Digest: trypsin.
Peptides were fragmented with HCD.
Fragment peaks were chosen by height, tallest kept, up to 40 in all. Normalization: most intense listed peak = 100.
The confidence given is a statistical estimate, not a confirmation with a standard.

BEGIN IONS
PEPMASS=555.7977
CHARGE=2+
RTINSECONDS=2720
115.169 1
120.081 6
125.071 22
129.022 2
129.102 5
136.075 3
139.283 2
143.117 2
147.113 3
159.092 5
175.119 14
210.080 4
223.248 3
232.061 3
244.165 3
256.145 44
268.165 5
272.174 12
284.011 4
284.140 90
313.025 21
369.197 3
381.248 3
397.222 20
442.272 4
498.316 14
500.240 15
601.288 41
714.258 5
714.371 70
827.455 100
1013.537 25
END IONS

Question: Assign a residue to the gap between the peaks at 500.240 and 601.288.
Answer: The two peaks differ by 101.048; this matches threonine (T), residue mass 101.048.

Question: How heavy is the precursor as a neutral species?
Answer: Computed: 1109.581 Da. Method: (m/z − 1.00728) × 2.

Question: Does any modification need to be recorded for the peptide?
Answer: The answer is no.

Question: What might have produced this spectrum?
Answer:
1. PWIITMGHR, 99%

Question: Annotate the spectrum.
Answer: [(159.092, "immonium W"), (175.119, "y1"), (256.145, "a2"), (284.140, "b2"), (369.197, "y3"), (397.222, "b3"), (500.240, "y4"), (601.288, "y5"), (714.371, "y6"), (827.455, "y7"), (1013.537, "y8")]

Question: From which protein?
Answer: Acid phosphatase type 7 (ACP7, Q6ZNF0), residues 279 to 287.